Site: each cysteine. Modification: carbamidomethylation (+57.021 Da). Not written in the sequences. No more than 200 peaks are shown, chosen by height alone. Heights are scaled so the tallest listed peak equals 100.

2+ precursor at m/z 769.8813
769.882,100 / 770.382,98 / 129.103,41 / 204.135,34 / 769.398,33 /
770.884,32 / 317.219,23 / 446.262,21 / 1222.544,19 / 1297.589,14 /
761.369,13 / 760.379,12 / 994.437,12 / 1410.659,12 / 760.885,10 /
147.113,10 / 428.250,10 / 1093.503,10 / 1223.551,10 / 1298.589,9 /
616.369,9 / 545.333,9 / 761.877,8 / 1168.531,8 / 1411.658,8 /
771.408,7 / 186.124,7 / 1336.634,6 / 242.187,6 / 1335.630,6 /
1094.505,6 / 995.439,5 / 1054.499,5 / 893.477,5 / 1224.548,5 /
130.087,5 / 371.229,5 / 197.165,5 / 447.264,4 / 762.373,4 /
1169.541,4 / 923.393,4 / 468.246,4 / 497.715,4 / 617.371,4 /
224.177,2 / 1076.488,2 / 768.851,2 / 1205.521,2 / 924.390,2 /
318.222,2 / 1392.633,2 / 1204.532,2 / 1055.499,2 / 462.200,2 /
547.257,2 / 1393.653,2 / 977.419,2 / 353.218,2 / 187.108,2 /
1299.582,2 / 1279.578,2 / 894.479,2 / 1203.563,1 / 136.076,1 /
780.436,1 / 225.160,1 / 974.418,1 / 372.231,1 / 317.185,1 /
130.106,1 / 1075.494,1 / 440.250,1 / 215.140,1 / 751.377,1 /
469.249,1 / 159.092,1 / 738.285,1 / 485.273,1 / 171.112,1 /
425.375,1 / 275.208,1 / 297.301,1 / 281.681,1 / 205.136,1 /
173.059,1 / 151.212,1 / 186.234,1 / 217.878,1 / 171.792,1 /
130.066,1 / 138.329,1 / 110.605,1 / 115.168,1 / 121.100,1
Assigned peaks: y1 147.11, y2 204.14, y3 317.22, y4 446.26, y5 545.33, y6 616.37, y9 1054.50, y10 1168.53, y11 1297.59, y12 1410.66, b2 242.19, b3 371.23, b4 485.27, b7 923.39, b7++ 462.20, b8 994.44, b8++ 497.72, b9 1093.50, b9++ 547.26, b10 1222.54, b11 1335.63, y1-H2O 129.10, y1-NH3 130.09, y2-H2O 186.12, y2-NH3 187.11, y4-H2O 428.25, y11-H2O 1279.58, b2-H2O 224.18, b2-NH3 225.16, b3-H2O 353.22, b4-NH3 468.25, b9-H2O 1075.49, b10-H2O 1204.53, b10-NH3 1205.52, precursor-NH3++ 761.37, precursor++ 769.88, internal AV 171.11, Imm-Y 136.08, y1-H2O isotope 130.11, y2 isotope 205.14, y3 isotope 318.22, b3 isotope 372.23, y4 isotope 447.26, b4-NH3 isotope 469.25, y6 isotope 617.37, precursor-NH3++ isotope 761.88, precursor-NH3++ 2nd isotope 762.37, precursor++ isotope 770.38, precursor++ 2nd isotope 770.88, b7 isotope 924.39, b8 isotope 995.44, y9 isotope 1055.50, b9 isotope 1094.51, y10 isotope 1169.54, b10 isotope 1223.55, b10 2nd isotope 1224.55, y11 isotope 1298.59, y11 2nd isotope 1299.58, b11 isotope 1336.63, y12 isotope 1411.66
Putative peptide: KLENCN(deam)YAVELGK [low]; or KIENCN(deam)YAVELGK [low]; or KLEN(deam)CNYAVELGK [very low]
Measured neutral mass: 1537.748 Da

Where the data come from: The biological material was derived from Homo sapiens. The peptides result from digestion with trypsin. Fragmentation was carried out by HCD.